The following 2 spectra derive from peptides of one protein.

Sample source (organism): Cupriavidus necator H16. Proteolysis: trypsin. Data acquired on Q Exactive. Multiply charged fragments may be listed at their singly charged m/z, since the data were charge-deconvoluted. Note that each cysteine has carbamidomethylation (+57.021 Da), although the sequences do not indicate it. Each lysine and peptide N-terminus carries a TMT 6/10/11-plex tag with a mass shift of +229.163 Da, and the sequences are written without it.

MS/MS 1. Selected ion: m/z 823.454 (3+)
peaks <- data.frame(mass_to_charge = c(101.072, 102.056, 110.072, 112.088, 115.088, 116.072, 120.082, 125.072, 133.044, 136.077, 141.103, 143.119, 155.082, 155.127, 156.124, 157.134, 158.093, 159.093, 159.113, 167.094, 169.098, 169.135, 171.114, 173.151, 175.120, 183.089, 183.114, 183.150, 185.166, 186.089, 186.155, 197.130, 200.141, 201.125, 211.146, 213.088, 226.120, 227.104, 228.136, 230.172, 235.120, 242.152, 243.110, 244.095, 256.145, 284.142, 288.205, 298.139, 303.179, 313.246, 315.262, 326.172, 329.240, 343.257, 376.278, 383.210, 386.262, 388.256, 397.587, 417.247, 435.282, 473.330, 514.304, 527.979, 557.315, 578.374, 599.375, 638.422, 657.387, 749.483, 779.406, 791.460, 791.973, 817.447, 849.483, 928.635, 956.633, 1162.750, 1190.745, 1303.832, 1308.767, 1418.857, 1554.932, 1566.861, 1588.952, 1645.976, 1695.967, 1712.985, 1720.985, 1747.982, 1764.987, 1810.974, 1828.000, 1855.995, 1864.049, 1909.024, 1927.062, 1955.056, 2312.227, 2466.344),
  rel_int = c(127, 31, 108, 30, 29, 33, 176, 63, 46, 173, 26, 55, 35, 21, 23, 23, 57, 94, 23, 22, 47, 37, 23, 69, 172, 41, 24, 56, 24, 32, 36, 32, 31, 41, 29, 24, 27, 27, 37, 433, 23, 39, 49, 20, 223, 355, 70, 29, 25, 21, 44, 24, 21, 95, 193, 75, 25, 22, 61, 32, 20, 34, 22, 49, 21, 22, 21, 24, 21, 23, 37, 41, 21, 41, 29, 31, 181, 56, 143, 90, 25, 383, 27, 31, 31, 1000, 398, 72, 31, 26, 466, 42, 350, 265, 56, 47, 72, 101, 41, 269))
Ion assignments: imm. Q = 101.072, imm. H = 110.072, imm. C(cam) = 133.044, imm. Y = 136.077, imm. W = 159.093, cleaved tag = 230.172, a(1) = 315.262, b(1) = 343.257, int(VPW) = 383.210, y(3) = 417.247, y(4) = 514.304, b(4) = 599.375, b(10)^2+ = 791.460, prec-18^3+ = 817.447, a(5) = 928.635, b(5) = 956.633, a(7) = 1162.750, b(7) = 1190.745, b(8) = 1303.832, b(9) = 1418.857, b(11) = 1695.967, a(12) = 1828.000, b(12) = 1855.995, a(13) = 1927.062, b(13) = 1955.056
Best match: IAGQKPHIDYNCVPWVI (prob. 99%)

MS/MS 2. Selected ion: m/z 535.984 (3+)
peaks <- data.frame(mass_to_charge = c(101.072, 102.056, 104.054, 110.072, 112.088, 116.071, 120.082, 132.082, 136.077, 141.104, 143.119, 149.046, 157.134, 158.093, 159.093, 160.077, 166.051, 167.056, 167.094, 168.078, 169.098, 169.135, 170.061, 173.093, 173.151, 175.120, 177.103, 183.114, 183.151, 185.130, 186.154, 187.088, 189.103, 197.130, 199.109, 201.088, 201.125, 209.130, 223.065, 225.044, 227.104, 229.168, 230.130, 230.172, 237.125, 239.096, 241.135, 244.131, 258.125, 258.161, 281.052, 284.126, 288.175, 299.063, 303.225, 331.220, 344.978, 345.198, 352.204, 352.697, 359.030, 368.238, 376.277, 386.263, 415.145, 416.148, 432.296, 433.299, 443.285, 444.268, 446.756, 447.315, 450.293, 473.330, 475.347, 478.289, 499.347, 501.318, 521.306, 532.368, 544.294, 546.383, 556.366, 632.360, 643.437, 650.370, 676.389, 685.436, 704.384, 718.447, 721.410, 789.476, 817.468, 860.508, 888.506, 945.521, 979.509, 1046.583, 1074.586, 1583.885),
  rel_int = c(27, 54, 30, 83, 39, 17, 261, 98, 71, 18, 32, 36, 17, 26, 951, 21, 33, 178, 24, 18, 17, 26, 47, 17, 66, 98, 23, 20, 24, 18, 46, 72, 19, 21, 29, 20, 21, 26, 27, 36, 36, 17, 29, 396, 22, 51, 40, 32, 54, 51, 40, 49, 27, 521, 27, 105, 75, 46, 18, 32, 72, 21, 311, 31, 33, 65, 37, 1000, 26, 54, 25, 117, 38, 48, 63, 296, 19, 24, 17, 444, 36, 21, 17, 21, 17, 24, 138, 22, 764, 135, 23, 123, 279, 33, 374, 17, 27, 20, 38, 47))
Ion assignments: imm. E = 102.056, imm. F = 120.082, int(IA-28) = 157.134, imm. W = 159.093, int(IA) = 185.130, int(PE-28) = 199.109, int(PE) = 227.104, int(AW-28) = 230.130, cleaved tag = 230.172, int(AW) = 258.125, a(1) = 303.225, b(1) = 331.220, y(1) = 376.277, y(2) = 433.299, a(2) = 450.293, b(2) = 478.289, y(3) = 532.368, a(4) = 676.389, b(4) = 704.384, y(4) = 718.447, a(5) = 789.476, b(5) = 817.468, a(6) = 860.508, b(6) = 888.506, b(7) = 1074.586
Best match: TFPEIAWVGK (prob. 99%)

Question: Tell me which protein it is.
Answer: Dihydrolipoyl dehydrogenase (odhL, P52992).

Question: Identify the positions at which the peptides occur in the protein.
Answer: IAGQKPHIDYNCVPWVI (343-359), TFPEIAWVGK (361-370).

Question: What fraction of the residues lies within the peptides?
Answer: The peptides cover 27 of the 474 residues, i.e. 6%.